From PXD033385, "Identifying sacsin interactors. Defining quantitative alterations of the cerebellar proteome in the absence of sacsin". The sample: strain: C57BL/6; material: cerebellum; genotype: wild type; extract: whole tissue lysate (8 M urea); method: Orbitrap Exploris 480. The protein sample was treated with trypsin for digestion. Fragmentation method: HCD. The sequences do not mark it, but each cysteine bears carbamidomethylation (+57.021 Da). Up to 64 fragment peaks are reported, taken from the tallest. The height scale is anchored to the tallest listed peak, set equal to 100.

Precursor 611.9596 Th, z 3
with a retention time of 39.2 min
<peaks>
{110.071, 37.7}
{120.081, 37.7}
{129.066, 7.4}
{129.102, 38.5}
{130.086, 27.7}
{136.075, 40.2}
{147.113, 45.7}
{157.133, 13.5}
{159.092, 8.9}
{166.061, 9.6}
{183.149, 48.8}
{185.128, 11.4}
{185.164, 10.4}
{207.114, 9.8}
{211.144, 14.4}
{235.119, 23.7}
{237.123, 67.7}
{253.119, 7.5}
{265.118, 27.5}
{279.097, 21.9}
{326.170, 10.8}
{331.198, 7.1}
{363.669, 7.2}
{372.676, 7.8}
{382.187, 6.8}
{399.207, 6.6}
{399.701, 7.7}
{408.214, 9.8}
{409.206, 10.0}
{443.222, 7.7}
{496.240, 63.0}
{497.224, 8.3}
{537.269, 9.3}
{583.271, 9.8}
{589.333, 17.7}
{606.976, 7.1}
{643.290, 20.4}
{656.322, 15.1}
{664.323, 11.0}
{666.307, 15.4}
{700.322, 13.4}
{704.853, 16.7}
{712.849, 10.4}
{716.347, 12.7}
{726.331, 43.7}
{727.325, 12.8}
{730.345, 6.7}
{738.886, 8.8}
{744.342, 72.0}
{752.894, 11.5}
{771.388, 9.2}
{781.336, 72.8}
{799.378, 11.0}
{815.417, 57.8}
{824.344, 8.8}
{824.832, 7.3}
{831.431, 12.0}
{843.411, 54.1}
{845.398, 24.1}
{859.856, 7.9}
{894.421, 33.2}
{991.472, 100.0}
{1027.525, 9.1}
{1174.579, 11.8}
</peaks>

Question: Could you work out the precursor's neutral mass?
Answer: 1832.857 Da. Working: subtract the proton mass 1.00728 from the m/z, then multiply by 3.

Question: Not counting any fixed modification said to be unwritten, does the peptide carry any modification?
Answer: No, none to report.

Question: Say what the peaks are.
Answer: [(147.113, "y1 +K"), (409.206, "y3 +FD"), (537.269, "y4 +Q"), (666.307, "y5 +E"), (781.336, "y6 +D"), (894.421, "y7 +I"), (991.472, "y8 +P"), (496.240, "y8^2"), (643.290, "b5"), (744.342, "b6 +T"), (372.676, "b6^2"), (843.411, "b7 +V"), (129.102, "y1-18"), (130.086, "y1-17"), (497.224, "b4-17"), (726.331, "b6-18"), (363.669, "b6-18^2"), (716.347, "a6"), (815.417, "a7"), (183.149, "internal-PI-28"), (211.144, "internal-PI"), (326.170, "internal-PID"), (583.271, "internal-PIDEQ"), (730.345, "internal-PIDEQF"), (120.081, "imm(F)"), (159.092, "imm(W)")]

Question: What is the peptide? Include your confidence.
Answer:
#1 WRNGETVPIDEQFDK (prob. 90%)